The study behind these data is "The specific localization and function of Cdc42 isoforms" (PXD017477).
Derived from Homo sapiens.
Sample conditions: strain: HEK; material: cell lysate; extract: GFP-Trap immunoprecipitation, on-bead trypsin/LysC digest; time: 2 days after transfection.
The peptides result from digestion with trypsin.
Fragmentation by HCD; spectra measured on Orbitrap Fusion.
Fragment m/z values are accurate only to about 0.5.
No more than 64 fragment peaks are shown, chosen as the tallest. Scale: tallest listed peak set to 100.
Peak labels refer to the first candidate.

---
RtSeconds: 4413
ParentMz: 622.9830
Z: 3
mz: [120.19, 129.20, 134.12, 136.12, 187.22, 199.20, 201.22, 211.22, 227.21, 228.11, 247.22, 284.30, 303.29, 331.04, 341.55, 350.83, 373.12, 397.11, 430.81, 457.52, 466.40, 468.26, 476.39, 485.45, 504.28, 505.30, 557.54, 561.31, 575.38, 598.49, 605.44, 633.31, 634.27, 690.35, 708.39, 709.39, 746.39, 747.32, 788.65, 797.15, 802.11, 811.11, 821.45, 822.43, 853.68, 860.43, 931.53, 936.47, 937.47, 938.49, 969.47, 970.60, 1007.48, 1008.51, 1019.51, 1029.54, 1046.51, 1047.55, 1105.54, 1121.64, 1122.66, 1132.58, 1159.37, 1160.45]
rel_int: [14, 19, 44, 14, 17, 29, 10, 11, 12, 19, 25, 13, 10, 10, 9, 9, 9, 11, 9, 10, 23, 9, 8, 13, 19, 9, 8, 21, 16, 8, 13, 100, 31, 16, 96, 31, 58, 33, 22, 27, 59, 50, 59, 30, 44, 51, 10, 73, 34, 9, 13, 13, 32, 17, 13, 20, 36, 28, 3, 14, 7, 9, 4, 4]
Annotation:
633.31 → b5
746.39 → y13^2+
860.43 → y8 or b7
1007.48 → y9 or b8
634.27 → b5 isotope
504.28 → y9^2+ or b8^2+
136.12 → immonium Y
430.81 → y8^2+
1105.54 → b9-NH3
Top hit: VIYWANLM[Oxidation]DGELGEIK
Certainty: 0.65
Not ruled out: none of these (confidence 0.35)
Neutral mass: 1865.927 Da